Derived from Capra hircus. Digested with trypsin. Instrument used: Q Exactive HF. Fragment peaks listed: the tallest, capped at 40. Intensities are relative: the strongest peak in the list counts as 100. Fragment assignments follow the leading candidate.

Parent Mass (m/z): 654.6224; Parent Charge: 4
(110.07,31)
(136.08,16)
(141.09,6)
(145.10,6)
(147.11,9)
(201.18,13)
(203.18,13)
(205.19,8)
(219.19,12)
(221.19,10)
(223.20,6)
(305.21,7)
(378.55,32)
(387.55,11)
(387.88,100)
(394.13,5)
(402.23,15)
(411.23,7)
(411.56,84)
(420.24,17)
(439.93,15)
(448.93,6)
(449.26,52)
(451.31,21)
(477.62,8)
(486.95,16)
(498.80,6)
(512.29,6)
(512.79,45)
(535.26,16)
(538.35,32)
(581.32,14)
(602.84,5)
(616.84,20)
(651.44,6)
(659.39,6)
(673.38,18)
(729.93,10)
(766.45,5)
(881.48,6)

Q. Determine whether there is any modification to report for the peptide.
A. Yes, as follows: an iTRAQ 8-plex tag on the N-terminus, deamidation on N2, an iTRAQ 8-plex tag on K4 and an iTRAQ 8-plex tag on K15.

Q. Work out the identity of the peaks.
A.
110.07: imm H
136.08: imm Y
305.21: intact tag
387.88: b_5^3
411.56: b_6^3
420.24: b_1
449.26: b_7^3
451.31: y_1
486.95: b_8^3
512.79: b_4^2
535.26: b_2
538.35: y_2
581.32: b_5^2
616.84: b_6^2
651.44: y_3
673.38: b_7^2
729.93: b_8^2
766.45: y_4
881.48: y_5

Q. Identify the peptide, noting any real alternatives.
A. (+304.21)-DN(+0.98)GK(+304.21)HALIIYDDLSK(+304.21)
Posterior probability: 0.99
Competing matches: none close

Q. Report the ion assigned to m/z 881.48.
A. Identity of m/z 881.48: y_5 - the last 5 residues (DDLSK), charge 1+.

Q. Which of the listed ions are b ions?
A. b1, b2, b4, b5, b6, b7 and b8.